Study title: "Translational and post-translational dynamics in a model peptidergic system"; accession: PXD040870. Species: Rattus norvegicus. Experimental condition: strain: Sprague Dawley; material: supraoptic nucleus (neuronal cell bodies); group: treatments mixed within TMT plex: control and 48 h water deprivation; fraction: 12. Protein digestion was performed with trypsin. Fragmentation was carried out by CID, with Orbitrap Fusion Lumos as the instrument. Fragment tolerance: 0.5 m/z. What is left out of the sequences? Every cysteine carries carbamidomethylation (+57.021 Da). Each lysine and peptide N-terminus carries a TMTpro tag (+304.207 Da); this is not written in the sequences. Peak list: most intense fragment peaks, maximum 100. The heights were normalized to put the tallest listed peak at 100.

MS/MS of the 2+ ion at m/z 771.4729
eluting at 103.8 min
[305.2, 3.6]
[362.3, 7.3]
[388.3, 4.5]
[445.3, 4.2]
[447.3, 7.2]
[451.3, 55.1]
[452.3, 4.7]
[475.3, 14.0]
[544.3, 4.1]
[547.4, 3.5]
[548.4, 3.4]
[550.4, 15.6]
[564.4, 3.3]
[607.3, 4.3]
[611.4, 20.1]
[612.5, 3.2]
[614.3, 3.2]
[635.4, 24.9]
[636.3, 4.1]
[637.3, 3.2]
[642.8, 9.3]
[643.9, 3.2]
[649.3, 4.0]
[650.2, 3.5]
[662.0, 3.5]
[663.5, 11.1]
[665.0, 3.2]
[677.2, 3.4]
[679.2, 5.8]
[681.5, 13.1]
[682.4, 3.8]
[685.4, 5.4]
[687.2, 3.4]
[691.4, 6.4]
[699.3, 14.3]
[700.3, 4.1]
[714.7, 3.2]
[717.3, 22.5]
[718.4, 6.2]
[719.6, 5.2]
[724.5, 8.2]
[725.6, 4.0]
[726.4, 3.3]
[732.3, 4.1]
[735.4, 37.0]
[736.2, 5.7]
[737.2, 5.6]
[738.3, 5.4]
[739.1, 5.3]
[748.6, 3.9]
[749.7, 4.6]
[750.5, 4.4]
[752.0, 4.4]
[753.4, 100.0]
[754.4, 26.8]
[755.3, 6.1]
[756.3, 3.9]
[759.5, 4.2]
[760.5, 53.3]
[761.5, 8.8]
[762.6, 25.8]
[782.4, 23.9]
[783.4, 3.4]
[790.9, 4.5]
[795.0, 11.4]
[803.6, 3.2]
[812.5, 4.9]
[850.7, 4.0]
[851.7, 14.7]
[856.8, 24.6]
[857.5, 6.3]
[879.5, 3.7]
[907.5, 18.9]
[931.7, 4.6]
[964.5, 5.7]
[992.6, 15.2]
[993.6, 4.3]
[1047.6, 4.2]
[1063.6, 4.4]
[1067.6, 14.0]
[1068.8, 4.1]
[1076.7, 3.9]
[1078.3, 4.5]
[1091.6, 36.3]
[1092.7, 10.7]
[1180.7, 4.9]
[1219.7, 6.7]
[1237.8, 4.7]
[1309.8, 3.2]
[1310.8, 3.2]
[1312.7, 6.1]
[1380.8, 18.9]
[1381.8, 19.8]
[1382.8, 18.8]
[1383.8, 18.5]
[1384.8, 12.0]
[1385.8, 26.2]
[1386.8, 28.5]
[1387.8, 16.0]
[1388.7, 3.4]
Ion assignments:
  451.3 y1
  550.4 y2
  663.5 y3
  760.5 y4
  907.5 y5
  1067.6 y6
  1180.7 y7
  362.3 b1
  475.3 b2
  635.4 b3
  782.4 b4
  879.5 b5
  992.6 b6
  1091.6 b7
  447.3 a2
  607.3 a3
  964.5 a6
  1063.6 a7
  762.6 prec-H2O^2
  452.3 y1 isotope
  636.3 b3 isotope
  761.5 y4 isotope
  783.4 b4 isotope
  993.6 b6 isotope
  1068.8 y6 isotope
  1092.7 b7 isotope
Best hit: GLCFPLVK [secure, 99%]
Modified residues: only the fixed ones
Precursor error: +1.0 ppm
Backbone bonds with an ion: 7 of 7
Observed mass: 1540.931 Da
Order taken from the database: none